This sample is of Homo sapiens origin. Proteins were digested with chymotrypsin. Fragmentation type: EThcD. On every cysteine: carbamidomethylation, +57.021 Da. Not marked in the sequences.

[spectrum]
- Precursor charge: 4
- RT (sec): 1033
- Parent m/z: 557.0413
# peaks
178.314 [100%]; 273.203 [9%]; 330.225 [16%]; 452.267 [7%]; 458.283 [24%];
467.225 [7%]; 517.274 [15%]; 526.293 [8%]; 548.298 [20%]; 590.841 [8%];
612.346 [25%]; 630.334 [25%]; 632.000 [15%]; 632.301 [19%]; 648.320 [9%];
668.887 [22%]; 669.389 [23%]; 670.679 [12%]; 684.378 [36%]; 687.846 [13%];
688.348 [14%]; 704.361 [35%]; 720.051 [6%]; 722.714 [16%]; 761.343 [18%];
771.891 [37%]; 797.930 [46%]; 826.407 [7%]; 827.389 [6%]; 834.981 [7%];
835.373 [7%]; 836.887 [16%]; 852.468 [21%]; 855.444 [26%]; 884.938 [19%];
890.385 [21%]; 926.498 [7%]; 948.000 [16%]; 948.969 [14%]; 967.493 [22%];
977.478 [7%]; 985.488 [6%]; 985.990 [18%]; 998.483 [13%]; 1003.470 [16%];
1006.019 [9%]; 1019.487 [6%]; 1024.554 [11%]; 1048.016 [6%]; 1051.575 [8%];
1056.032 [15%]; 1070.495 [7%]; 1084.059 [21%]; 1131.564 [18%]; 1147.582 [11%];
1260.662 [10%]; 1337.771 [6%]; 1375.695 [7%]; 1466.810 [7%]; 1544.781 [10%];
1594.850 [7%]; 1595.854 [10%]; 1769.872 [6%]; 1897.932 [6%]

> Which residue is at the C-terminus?
L/I, leucine or isoleucine.

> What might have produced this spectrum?
VRGQEPAPDKKLEEDKGDTL
ID confidence: firm, 99%

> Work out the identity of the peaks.
273.203 c2; 330.225 c3; 458.283 c4; 467.225 b9-NH3 2+; 517.274 z5; 548.298 c10 2+; 612.346 c11 2+; 630.334 z11 2+; 632.301 z6; 648.320 y6; 668.887 c12 2+; 669.389 c12 2+ isotope; 670.679 c18 3+; 684.378 c6; 687.846 z12 2+; 688.348 z12 2+ isotope; 704.361 c19 3+; 761.343 z7; 771.891 z14 2+; 797.930 c14 2+; 852.468 c8; 855.444 c15 2+; 884.938 z16 2+; 890.385 z8; 948.000 c17 2+; 948.969 z17 2+; 967.493 c9; 977.478 z18 2+; 985.488 y18 2+; 1003.470 z9; 1019.487 y9; 1056.032 c19 2+; 1131.564 z10; 1147.582 y10; 1260.662 z11+H; 1375.695 z12+H; 1594.850 c14; 1595.854 c14 isotope; 1769.872 z16+H; 1897.932 z17+H

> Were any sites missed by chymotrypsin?
1; cleavage was missed after L12.

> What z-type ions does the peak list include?
z5, z6, z7, z8, z9, z10, z11, z12, z14, z16, z17 and z18.